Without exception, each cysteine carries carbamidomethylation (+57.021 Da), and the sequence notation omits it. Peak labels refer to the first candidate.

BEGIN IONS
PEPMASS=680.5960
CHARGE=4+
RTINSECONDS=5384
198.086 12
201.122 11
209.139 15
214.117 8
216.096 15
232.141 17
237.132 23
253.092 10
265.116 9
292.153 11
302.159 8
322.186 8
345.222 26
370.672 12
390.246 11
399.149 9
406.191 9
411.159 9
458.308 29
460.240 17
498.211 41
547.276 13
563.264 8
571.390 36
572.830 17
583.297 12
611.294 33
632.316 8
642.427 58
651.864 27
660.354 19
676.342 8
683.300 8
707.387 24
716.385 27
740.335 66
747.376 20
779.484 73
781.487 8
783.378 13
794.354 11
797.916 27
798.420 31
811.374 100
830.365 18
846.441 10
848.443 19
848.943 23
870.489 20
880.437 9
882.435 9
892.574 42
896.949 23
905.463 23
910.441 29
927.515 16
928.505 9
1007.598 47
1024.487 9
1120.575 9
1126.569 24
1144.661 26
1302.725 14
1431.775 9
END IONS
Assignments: 232.141 y2, 345.222 y3, 458.308 y4, 571.390 y5, 642.427 y6, 779.484 y7, 390.246 y7++, 892.574 y8, 1007.598 y9, 1144.661 y10, 572.830 y10++, 1302.725 y12, 651.864 y12++, 1431.775 y13, 716.385 y13++, 797.916 y14++, 848.443 y15++, 905.463 y16++, 237.132 b2, 498.211 b4, 611.294 b5, 740.335 b6, 370.672 b6++, 811.374 b7, 406.191 b7++, 910.441 b8, 1024.487 b9, 563.264 b10++, 707.387 y13-H2O++, 896.949 y16-NH3++, 747.376 b7-CH4SO, 794.354 b7-NH3, 846.441 b8-CH4SO, 209.139 a2, 583.297 a5, 783.378 a7, 676.342 prec-NH3++++, 198.086 NT-H2O internal, 214.117 VN internal, 216.096 NT internal, 253.092 HD internal, 265.116 TY internal, 322.186 IHA internal, 411.159 GTHD internal, 798.420 y14++ isotope, 848.943 y15++ isotope
Proposed peptides:
1. HVM[Oxidation]NLEAVNTYEGTHDIHALILGR, 0.99
Modified residues: oxidation on M3 | Chemical formula: C118H187N35O37S | Calculated mass: 2718.3548 Da | Order not fixed by the main ion series: H1-V2, M3-N4, G13-T14, G23-R24

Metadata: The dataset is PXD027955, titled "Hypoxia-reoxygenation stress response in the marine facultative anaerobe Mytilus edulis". Sample organism: Mytilus edulis. The sample: material: digestive gland mitochondria; extract: phosphoprotein enrichment; treatment: normoxic control. The peptides result from digestion with trypsin. Tandem mass spectra were obtained on Q Exactive.